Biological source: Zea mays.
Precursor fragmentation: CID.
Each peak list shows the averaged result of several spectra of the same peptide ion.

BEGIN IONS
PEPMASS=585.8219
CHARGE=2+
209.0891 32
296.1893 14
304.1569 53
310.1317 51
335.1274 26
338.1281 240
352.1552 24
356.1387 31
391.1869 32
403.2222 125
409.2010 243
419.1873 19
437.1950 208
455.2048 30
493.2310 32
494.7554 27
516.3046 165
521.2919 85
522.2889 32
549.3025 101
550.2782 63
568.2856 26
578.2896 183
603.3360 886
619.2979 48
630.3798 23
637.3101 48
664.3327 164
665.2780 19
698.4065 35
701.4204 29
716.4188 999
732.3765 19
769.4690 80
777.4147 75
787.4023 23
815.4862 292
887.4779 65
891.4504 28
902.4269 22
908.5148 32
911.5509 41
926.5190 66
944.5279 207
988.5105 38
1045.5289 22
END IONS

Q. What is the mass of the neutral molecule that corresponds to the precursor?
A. Mass (neutral) 1169.629 Da, computed as (m/z − 1.00728) × 2.

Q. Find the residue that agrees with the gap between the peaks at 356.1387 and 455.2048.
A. The gap comes to 99.0661. The residue that fits is valine (V), residue mass 99.0684.

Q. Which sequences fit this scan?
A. {"EPEVLSLVER": "almost certain, 99%"}

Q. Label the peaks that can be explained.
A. y6 at 716.4188; y5 at 603.3360; y7 at 815.4862; b3-H2O at 338.1281; b4-H2O at 437.1950; y8 at 944.5279; y4 at 516.3046; y3 at 403.2222; y9(2+) at 521.2919; y8-H2O at 926.5190; b5-H2O at 550.2782; y2 at 304.1569; b6-H2O at 637.3101; y6-H2O at 698.4065; b2-H2O at 209.0891; b3 at 356.1387; b4 at 455.2048; b5 at 568.2856

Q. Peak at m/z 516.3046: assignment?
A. It is y4 at m/z 516.3046: the last 4 residues (LVER), charge 1+.

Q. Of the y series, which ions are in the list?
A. y2, y3, y4, y5, y6, y7, y8 and y9.

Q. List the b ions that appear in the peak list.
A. b3, b4 and b5.